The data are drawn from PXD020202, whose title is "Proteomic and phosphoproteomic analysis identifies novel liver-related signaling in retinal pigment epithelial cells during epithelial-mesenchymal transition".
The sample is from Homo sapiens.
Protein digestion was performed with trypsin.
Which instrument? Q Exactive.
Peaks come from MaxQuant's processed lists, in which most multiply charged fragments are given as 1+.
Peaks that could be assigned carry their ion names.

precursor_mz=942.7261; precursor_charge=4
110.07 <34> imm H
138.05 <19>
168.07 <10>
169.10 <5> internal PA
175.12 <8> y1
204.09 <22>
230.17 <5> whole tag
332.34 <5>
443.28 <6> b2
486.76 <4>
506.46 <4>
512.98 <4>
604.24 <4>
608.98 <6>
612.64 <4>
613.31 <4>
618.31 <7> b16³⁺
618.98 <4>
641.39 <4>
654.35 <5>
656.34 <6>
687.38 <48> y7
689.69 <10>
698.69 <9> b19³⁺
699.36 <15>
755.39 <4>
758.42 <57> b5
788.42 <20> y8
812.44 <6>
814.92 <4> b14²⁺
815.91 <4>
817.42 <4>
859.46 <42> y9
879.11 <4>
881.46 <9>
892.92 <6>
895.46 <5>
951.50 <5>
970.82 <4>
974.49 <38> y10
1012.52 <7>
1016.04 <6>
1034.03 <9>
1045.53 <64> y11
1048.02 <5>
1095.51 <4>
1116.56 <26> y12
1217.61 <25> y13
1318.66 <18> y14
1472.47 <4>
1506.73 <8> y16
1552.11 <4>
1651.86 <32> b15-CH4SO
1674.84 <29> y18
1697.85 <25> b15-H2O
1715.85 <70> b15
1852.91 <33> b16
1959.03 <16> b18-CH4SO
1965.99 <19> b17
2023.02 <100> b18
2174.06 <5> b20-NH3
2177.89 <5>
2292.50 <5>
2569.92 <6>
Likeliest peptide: (tmt)-NVLSDSRPAM(ox)APGSSHLGAPASTTTAADATPSGSLAR
Estimated probability: 0.98
Other candidates: nothing close
Modified residues: a TMT 6/10/11-plex tag on the N-terminus and oxidation on M10 | Molecular formula: C153[13C]4H260N47[15N]O57S | Explained intensity: 76% | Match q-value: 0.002 | Neutral mass: 3766.875 Da | Order taken from the database: N1-V2, L3-D5, S6-S14, P20-A21, S22-T23, P31-A36